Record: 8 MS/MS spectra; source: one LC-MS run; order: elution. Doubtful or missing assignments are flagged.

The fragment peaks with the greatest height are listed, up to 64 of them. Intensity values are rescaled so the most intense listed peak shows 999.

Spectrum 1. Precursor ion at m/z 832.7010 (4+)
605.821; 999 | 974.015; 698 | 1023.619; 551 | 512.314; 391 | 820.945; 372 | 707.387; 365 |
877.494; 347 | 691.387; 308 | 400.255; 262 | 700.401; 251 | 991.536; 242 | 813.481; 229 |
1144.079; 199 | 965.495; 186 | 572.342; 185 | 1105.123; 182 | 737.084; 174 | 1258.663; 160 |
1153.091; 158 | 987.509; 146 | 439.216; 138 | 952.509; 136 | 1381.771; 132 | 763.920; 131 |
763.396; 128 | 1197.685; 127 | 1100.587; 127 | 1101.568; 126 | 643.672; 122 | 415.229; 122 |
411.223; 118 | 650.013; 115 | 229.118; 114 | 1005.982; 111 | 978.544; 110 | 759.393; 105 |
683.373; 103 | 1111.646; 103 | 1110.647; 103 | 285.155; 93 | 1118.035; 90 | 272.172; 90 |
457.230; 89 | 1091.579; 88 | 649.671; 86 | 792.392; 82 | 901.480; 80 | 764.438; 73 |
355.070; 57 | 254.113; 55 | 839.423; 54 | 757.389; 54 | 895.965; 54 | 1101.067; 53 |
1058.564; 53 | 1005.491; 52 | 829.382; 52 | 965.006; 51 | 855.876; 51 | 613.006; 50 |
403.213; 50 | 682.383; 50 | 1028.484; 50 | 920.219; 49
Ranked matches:
  [Carbamyl]-LGGEAAHLPHLRPLPESQPSSSPLLQTAPGVK (90%)
Monoisotopic mass: 3326.7735 Da | Source protein: Nuclear receptor corepressor 2 (NCOR2, Q9Y618) | Residues whose order the peaks leave open: L1-L8, P9-Q18, P19-S20, P23-L24, T27-A28, P29-K32
Interpreted peaks: {"400.255": "y4", "572.342": "y6", "700.401": "y7", "813.481": "y8", "1023.619": "y10", "512.314": "y10 2+", "1110.647": "y11", "1197.685": "y12", "1381.771": "y14", "691.387": "y14 2+", "792.392": "b8", "974.015": "b18 2+", "649.671": "b18 3+", "1153.091": "b22 2+", "682.383": "y7-H2O", "683.373": "y7-NH3", "901.480": "b17-NH3 2+", "965.006": "b18-H2O 2+", "965.495": "b18-NH3 2+", "1101.067": "b21-NH3 2+", "1144.079": "b22-H2O 2+", "1101.568": "b21-NH3 2+ isotope", "1111.646": "y11 isotope"}

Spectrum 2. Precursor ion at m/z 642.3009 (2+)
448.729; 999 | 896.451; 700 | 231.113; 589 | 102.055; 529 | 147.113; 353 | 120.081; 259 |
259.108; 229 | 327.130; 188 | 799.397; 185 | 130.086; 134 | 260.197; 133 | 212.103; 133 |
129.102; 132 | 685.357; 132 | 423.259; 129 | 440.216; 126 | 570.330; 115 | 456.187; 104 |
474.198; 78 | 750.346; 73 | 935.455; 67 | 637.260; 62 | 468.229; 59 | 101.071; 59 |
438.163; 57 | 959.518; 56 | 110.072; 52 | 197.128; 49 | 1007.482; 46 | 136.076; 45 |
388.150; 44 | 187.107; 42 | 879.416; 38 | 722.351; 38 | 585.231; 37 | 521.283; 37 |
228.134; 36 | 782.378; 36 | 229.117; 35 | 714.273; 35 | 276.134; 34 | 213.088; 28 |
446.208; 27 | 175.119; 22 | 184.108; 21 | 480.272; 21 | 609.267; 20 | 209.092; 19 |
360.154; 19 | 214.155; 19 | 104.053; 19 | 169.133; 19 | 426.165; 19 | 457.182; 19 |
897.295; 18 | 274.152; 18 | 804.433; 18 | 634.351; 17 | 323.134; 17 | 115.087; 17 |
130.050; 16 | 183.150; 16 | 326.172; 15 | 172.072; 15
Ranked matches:
  [Gln->pyro-Glu]-QFEPNDFYLK (99%)
Monoisotopic mass: 1282.5870 Da | Source protein: Activity-dependent neuroprotector homeobox protein (ADNP, Q9H2P0) | Residues whose order the peaks leave open: Q1-F2
Interpreted peaks: {"147.113": "y1", "260.197": "y2", "423.259": "y3", "570.330": "y4", "685.357": "y5", "799.397": "y6", "896.451": "y7", "448.729": "y7 2+", "259.108": "b2", "388.150": "b3", "714.273": "b6", "129.102": "y1-H2O", "130.086": "y1-NH3", "782.378": "y6-NH3", "879.416": "y7-NH3", "440.216": "y7-NH3 2+", "1007.482": "y8-H2O", "231.113": "a2", "360.154": "a3", "184.108": "internal PN-CO", "212.103": "internal PN", "327.130": "internal PND", "426.165": "internal DFY", "474.198": "internal PNDF", "637.260": "internal PNDFY", "750.346": "internal PNDFYL", "101.071": "imm Q", "102.055": "imm E", "120.081": "imm F", "136.076": "imm Y"}

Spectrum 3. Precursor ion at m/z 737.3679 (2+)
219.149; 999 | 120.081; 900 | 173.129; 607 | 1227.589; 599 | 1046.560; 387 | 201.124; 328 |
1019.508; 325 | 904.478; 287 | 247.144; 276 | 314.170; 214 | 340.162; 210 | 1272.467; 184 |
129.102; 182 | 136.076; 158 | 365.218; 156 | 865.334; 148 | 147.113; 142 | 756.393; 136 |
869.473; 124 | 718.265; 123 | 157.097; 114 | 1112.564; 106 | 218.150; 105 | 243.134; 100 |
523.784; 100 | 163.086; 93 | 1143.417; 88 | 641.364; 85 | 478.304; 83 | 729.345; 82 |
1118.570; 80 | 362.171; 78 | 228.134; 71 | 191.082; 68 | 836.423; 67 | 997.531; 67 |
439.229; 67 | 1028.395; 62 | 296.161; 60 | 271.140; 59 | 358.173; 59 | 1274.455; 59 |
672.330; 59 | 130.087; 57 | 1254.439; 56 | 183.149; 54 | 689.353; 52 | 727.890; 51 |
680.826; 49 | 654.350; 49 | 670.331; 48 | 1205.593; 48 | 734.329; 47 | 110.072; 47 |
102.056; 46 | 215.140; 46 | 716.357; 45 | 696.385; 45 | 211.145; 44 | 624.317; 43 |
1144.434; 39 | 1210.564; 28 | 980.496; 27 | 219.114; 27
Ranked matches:
  FVDDQLDYLFAK (99%)
Monoisotopic mass: 1472.7187 Da | Source protein: CASP8-associated protein 2 (CASP8AP2, Q9UKL3) | Residues whose order the peaks leave open: F1-V2
Interpreted peaks: {"147.113": "y1", "218.150": "y2", "365.218": "y3", "478.304": "y4", "641.364": "y5", "756.393": "y6", "869.473": "y7", "997.531": "y8", "1112.564": "y9", "1227.589": "y10", "247.144": "b2", "362.171": "b3", "129.102": "y1-H2O", "130.087": "y1-NH3", "201.124": "y2-NH3", "1210.564": "y10-NH3", "219.149": "a2", "219.114": "internal FA", "120.081": "imm F", "136.076": "imm Y"}

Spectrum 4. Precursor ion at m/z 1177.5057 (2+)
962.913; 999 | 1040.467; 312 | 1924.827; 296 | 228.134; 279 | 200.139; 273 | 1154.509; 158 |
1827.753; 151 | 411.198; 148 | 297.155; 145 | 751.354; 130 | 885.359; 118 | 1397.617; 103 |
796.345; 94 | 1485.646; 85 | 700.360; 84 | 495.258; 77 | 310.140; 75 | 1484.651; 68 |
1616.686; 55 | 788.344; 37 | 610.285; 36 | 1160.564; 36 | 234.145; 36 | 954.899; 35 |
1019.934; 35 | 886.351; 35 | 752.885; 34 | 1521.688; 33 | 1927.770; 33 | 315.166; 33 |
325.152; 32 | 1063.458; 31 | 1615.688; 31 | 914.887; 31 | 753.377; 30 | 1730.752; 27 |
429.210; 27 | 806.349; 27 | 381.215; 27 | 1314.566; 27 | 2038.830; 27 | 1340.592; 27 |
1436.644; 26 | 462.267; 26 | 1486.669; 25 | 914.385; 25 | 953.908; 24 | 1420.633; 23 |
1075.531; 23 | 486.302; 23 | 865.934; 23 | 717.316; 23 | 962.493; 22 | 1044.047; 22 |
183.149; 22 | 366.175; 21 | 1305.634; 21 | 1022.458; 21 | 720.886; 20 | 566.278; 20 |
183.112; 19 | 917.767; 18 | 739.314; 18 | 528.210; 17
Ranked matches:
  NISNPPDMSGWNPFGEDNFSK with an M+1 precursor (90%)
Monoisotopic mass: 2352.0117 Da | Source protein: BMP-2-inducible protein kinase (BMP2K, Q9NSY1) | Residues whose order the peaks leave open: N1-I2, P6-D7, P13-F14, G15-E16, S20-K21
Interpreted peaks: {"234.145": "y2", "381.215": "y3", "495.258": "y4", "610.285": "y5", "796.345": "y7", "1040.467": "y9", "1154.509": "y10", "1340.592": "y11", "1397.617": "y12", "1484.651": "y13", "1615.688": "y14", "1827.753": "y16", "914.385": "y16 2+", "1924.827": "y17", "962.913": "y17 2+", "1019.934": "y18 2+", "1063.458": "y19 2+", "228.134": "b2", "315.166": "b3", "429.210": "b4", "1022.458": "y9-H2O", "953.908": "y17-H2O 2+", "297.155": "b3-H2O", "411.198": "b4-H2O", "200.139": "a2", "310.140": "internal PPD", "528.210": "internal PPDMS", "914.887": "y16 2+ isotope", "1485.646": "y13 isotope", "1616.686": "y14 isotope"}

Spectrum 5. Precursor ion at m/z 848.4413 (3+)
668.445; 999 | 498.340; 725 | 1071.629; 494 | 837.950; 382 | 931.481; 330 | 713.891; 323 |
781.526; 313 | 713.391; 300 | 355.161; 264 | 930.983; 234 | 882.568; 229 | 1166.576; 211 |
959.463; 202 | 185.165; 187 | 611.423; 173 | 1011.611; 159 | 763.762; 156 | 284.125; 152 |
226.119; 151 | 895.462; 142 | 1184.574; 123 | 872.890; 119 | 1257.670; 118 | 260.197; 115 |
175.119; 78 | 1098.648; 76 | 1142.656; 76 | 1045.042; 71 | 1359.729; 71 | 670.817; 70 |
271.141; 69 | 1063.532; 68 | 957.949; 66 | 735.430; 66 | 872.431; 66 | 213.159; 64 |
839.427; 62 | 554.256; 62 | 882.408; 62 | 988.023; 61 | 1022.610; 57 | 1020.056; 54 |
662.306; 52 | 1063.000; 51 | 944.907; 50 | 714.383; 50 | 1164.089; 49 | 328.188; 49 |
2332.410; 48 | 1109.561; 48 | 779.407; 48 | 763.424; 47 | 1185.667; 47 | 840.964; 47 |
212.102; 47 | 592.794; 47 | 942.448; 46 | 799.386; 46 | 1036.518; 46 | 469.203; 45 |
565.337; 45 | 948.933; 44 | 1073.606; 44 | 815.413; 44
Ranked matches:
  FPHLTFESPQSSSSETLGIPLIR (99%)
Monoisotopic mass: 2542.3068 Da | Source protein: RAD9, HUS1, RAD1-interacting nuclear orphan protein 1 (RHNO1, Q9BSD3) | Residues whose order the peaks leave open: F1-E7, P9-Q10, P20-I22
Interpreted peaks: {"175.119": "y1", "498.340": "y4", "611.423": "y5", "668.445": "y6", "781.526": "y7", "882.568": "y8", "1011.611": "y9", "1098.648": "y10", "1185.667": "y11", "1359.729": "y13", "872.431": "b7", "959.463": "b8", "1184.574": "b10", "592.794": "b10 2+", "1166.576": "b10-H2O", "670.817": "b12-H2O 2+", "872.890": "b16-H2O 2+", "957.949": "b18-H2O 2+", "1063.000": "b20-H2O 2+", "226.119": "internal PQ"}

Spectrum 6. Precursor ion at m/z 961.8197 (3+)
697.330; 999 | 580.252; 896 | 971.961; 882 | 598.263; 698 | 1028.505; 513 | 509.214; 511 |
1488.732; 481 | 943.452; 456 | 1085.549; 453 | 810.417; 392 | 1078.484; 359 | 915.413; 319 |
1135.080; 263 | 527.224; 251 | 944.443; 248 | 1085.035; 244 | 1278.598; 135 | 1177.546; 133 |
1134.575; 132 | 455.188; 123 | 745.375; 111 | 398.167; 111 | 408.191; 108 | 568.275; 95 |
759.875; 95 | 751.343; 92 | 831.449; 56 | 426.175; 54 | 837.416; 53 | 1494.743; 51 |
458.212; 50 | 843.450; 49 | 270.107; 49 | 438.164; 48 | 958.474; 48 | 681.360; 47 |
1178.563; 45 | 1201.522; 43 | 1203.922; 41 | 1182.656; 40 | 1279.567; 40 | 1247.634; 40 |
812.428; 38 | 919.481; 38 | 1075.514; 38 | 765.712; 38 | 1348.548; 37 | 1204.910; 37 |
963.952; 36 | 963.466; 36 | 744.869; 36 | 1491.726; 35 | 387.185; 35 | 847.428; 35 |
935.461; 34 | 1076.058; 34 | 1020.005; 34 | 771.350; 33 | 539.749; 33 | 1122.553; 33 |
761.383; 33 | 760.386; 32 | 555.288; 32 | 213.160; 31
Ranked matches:
  QWQTAVIIGPDGQPLTVYPC[Carbamidomethyl]HIC[Carbamidomethyl]TK with an M+1 precursor (65%)
  Q[Deamidated]WQTAVIIGPDGQPLTVYPC[Carbamidomethyl]HIC[Carbamidomethyl]TK (20%)
A deamidated peptide is hard to tell from a heavier isotope of the unmodified one.
Source protein: Zinc finger protein 711 (ZNF711, Q9Y462)
Interpreted peaks under the best match: {"408.191": "y3", "915.413": "y7", "458.212": "y7 2+", "1078.484": "y8", "539.749": "y8 2+", "1177.546": "y9", "1278.598": "y10", "1488.732": "y12", "744.869": "y12 2+", "837.416": "y14 2+", "943.452": "y16 2+", "971.961": "y17 2+", "1028.505": "y18 2+", "1085.035": "y19 2+", "1134.575": "y20 2+", "426.175": "b3-NH3", "527.224": "b4-NH3", "598.263": "b5-NH3", "697.330": "b6-NH3", "810.417": "b7-NH3", "213.160": "internal VI", "270.107": "internal GPD", "398.167": "internal PDGQ", "745.375": "y12 2+ isotope", "1135.080": "y20 2+ isotope"}

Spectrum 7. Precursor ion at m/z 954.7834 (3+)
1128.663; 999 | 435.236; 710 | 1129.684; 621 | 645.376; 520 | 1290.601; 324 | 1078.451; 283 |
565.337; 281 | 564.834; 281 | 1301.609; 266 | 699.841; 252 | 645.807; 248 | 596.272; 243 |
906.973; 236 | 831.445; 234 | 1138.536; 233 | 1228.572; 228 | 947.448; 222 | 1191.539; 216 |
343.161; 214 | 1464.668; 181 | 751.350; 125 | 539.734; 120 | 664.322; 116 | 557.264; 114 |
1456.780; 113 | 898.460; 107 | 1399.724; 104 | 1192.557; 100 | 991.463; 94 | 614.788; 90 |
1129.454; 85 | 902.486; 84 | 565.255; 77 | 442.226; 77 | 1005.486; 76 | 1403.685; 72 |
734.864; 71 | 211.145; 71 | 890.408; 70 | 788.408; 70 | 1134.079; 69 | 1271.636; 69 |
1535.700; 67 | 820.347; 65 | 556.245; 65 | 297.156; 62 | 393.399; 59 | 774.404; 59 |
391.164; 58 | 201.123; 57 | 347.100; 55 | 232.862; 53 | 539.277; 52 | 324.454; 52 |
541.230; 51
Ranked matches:
  VGGGSAQPC[Carbamidomethyl]DSIVVAYYFC[Carbamidomethyl]GEPIPYR (90%)
Monoisotopic mass: 2861.3153 Da | Source protein: Axin-1 (AXIN1, O15169) | Residues whose order the peaks leave open: V1-Q7, P8-V13, P22-I23, P24-R26
Interpreted peaks: {"435.236": "y3", "645.376": "y5", "774.404": "y6", "831.445": "y7", "991.463": "y8", "1138.536": "y9", "1301.609": "y10", "1464.668": "y11", "1535.700": "y12", "557.264": "b7", "1228.572": "b13", "297.156": "internal AQP", "347.100": "internal C[Carbamidomethyl]GE"}

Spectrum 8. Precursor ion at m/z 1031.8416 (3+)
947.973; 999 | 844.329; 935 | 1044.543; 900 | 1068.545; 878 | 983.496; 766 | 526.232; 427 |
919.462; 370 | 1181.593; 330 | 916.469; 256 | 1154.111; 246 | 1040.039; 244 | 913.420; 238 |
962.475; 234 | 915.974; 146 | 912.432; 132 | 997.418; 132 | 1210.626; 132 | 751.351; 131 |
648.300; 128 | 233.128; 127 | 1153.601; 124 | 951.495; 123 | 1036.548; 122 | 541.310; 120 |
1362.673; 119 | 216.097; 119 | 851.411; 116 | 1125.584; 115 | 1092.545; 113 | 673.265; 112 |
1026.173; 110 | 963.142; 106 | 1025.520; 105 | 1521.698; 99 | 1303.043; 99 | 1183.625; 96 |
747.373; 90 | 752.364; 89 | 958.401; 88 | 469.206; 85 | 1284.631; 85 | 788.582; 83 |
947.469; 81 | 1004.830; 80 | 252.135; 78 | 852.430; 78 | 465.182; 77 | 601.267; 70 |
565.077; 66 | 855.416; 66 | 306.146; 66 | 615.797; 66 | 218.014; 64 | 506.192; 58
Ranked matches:
  QPPYGMNGLGLAGPAM[Oxidation]DLLHPSVGYPATPR (90%)
Monoisotopic mass: 3092.5212 Da | Source protein: Homeobox protein OTX1 (OTX1, P32242) | Residues whose order the peaks leave open: Q1-M6, G8-L9, P14-L19, P21-Y25, P26-R30
Interpreted peaks: {"541.310": "y5", "1044.543": "y10", "1181.593": "y11", "919.462": "y17 2+", "947.973": "y18 2+", "983.496": "y19 2+", "1040.039": "y20 2+", "1068.545": "y21 2+", "1153.601": "y23 2+", "1210.626": "y24 2+", "915.974": "y18-CH4SO 2+", "951.495": "y19-CH4SO 2+", "1036.548": "y21-CH4SO 2+", "306.146": "b3-NH3", "469.206": "b4-NH3", "526.232": "b5-NH3", "1026.173": "p-NH3 3+", "916.469": "y18-CH4SO 2+ isotope", "1154.111": "y23 2+ isotope"}

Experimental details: The biological source of the sample is Homo sapiens. Sample details: strain: U2OS; treatment: untreated; time: 0 h; extract: His10-SUMO-2 conjugate purification (denaturing). Cleaved with trypsin. MS/MS fragmentation: HCD.